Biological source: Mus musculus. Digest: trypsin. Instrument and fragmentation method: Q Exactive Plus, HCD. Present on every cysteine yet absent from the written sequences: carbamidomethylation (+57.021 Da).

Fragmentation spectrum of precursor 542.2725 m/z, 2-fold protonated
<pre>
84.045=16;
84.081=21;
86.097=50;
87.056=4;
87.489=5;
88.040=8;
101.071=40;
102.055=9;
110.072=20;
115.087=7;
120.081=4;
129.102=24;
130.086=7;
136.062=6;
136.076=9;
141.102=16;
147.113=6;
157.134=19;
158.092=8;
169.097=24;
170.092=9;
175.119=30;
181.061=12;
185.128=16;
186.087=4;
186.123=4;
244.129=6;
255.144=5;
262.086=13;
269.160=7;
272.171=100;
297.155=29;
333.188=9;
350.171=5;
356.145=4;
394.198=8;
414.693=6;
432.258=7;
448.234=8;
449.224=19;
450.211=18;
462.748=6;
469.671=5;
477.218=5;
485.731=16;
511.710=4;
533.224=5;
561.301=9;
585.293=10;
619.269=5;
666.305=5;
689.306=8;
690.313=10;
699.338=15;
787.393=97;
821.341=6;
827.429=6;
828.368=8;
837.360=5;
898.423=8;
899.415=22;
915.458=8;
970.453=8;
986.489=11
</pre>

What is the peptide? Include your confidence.
LAAENHCLR
Confidence: 0.99

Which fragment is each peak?
* 86.097 = Imm-L/I
* 175.119 = y1
* 899.415 = y7
* 110.072 = Imm-H
* 157.134 = a2
* 450.211 = y7 2+
* 84.045 = Imm-E-H2O
* 485.731 = y8 2+
* 185.128 = b2
* 699.338 = y5
* 585.293 = y4
* 102.055 = Imm-E
* 448.234 = y3
* 970.453 = y8
* 158.092 = y1-NH3
* 414.693 = y6 2+
* 350.171 = y5 2+
* 477.218 = y8-NH3 2+
* 87.056 = Imm-N

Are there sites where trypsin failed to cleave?
No missed cleavages.

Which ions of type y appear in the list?
y1, y3, y4, y5, y6, y7 and y8.

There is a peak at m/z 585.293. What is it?
m/z 585.293 corresponds to y4, i.e. the last 4 residues (HCLR), charge 1+.